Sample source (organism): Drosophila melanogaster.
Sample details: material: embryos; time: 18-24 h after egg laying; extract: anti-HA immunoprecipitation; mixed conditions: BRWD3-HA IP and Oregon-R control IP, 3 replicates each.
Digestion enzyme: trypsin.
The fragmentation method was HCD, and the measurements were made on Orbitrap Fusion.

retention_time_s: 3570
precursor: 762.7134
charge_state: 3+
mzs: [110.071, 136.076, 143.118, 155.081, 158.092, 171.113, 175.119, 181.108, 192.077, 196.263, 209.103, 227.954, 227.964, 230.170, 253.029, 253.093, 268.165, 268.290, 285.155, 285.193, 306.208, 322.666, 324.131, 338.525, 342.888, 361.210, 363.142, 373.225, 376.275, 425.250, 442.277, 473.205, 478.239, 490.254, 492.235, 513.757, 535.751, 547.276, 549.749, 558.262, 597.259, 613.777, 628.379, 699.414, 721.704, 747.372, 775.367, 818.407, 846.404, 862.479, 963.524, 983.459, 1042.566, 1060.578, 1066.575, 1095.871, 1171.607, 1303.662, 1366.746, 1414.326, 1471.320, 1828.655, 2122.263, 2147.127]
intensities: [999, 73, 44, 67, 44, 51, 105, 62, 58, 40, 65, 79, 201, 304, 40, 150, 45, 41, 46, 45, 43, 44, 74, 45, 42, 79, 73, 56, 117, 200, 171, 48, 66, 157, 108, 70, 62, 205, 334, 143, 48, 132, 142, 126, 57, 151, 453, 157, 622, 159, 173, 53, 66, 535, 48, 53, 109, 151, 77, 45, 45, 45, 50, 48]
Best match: (+229.16)-MEGPMAHDQPTYASVPGIR
Est. probability: 99%
Mods: a TMT 6/10/11-plex tag on the N-terminus
Bond coverage: 14 of 18
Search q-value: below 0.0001
Protein match: Doublesex cognate 73A (dsx-c73A, Q9VV62)
Species: Drosophila melanogaster
Neutral mass: 2285.118 Da
Stretches of unproven order: P4-M5, S14-V15, P16-I18
Assignments: 175.119 y(1), 442.277 y(4), 628.379 y(6), 699.414 y(7), 862.479 y(8), 963.524 y(9), 1060.578 y(10), 1303.662 y(12), 361.210 b(1), 490.254 b(2), 547.276 b(3), 775.367 b(5), 846.404 b(6), 983.459 b(7), 492.235 b(7) 2+, 549.749 b(8) 2+, 613.777 b(9) 2+, 158.092 y(1)-NH3, 425.250 y(4)-NH3, 1042.566 y(10)-H2O, 1171.607 y(11)-NH3, 747.372 y(14)-H2O 2+, 818.407 a(6), 143.118 internal GI-CO, 155.081 internal GP, 171.113 internal GI, 181.108 internal AH-CO, 209.103 internal AH, 253.093 internal HD, 268.165 internal PGI, 324.131 internal AHD, 110.071 immonium H, 136.076 immonium Y, 230.170 whole tag